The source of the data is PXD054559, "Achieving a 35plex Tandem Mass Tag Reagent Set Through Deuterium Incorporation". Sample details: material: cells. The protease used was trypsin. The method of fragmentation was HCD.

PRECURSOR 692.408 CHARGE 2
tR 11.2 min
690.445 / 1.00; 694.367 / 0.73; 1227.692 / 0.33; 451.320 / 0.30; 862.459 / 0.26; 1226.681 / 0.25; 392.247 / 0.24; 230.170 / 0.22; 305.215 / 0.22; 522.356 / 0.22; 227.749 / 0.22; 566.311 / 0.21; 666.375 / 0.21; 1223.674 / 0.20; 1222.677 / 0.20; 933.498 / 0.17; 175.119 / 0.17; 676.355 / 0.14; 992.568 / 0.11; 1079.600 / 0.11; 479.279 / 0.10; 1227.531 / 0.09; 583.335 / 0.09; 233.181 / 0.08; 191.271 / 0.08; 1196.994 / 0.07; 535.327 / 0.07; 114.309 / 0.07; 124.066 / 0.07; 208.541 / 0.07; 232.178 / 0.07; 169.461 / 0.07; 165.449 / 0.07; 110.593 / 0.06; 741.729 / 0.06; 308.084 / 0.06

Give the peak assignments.
whole tag (305.215); b1 (392.247); y1 (451.320); b2 (479.279); y2 (522.356); b3 (566.311); a4 (666.375); b4-H2O (676.355); y4 (690.445); b4 (694.367); b6 (862.459); b7 (933.498); y7 (992.568)

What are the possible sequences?
[TMTpro]-SSSQPAAK[TMTpro], 0.99

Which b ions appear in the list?
b1, b2, b3, b4, b6 and b7.